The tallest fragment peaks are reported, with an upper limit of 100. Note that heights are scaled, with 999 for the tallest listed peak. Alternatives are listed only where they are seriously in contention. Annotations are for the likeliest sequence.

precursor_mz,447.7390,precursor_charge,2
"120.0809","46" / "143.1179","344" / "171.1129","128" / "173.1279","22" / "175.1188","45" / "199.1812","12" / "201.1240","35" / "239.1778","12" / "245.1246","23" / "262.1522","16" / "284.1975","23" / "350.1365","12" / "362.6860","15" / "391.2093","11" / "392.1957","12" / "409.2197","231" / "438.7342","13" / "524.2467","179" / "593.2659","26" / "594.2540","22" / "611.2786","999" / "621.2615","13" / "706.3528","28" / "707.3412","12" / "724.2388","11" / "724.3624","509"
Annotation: y1 +R 175.1188, y2 +S 262.1522, y3 +F 409.2197, y4 +D 524.2467, y5 +S 611.2786, y6 +I 724.3624, y6^2+ 362.6860, b2 +GL 171.1129, b3 +I 284.1975, y2-NH3 245.1246, y3-H2O 391.2093, y3-NH3 392.1957, y5-H2O 593.2659, y5-NH3 594.2540, y6-H2O 706.3528, y6-NH3 707.3412, a2 143.1179, p-H2O^2+ 438.7342, internal IS-CO 173.1279, internal IS 201.1240, internal SDF 350.1365, imm(F) 120.0809
Candidates, best first:
#1 GLISDFSR, 0.99
PTMs: none
Molecular formula: C39H63N11O13
Cleavages seen: 6 of 7
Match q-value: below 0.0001
Precursor neutral mass: 893.463 Da
Stretches of unproven order: G1-L2

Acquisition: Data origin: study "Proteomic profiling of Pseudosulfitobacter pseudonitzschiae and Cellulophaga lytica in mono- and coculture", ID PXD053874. Organisms in this study: Cellulophaga lytica and Pseudosulfitobacter pseudonitzschiae. Conditions of this sample: material: cells from agar colonies; medium: RMAR agar (1.2% agar). Proteins were proteolysed with trypsin. Measured on Orbitrap Exploris 480 (HCD).